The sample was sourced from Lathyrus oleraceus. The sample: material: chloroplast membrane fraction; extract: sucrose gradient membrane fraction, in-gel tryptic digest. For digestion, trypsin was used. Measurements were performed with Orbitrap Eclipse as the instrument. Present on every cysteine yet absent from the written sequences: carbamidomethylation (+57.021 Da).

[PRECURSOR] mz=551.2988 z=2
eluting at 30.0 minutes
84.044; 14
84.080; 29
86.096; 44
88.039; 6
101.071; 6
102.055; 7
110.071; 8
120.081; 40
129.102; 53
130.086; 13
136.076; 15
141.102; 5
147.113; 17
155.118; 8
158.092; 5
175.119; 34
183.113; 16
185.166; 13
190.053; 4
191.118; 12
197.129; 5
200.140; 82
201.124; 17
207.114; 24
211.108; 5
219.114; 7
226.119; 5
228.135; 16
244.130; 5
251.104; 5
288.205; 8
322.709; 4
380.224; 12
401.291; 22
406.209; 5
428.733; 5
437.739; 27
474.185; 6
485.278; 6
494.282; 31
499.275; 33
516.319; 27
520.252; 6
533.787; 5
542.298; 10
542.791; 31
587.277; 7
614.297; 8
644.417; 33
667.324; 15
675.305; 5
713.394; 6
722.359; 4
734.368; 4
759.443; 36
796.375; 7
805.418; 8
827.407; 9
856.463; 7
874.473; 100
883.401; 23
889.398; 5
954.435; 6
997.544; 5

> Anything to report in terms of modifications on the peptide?
No, none.

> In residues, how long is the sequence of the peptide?
Its length is 9 residues.

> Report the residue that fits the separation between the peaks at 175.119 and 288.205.
Peak-to-peak difference 113.086; matches leucine or isoleucine (L/I), residue mass 113.084.

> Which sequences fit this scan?
NLDDKDIIR
Probability: 0.99
Next best: none in contention

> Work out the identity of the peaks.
{"84.08": "imm(K-NH3)", "86.10": "imm(L/I)", "88.04": "imm(D)", "158.09": "y_1-NH3+", "175.12": "y_1+", "200.14": "a_2+", "211.11": "b_2-NH3+", "228.14": "b_2+", "244.13": "internal-DK", "288.21": "y_2+", "322.71": "y_5++", "380.22": "y_6++", "401.29": "y_3+", "428.73": "y_7-H2O++", "437.74": "y_7++", "474.19": "internal-DDKD", "485.28": "y_8-H2O++", "494.28": "y_8++", "516.32": "y_4+", "542.30": "p-H2O++", "542.79": "p-NH3++", "644.42": "y_5+", "759.44": "y_6+", "856.46": "y_7-H2O+", "874.47": "y_7+"}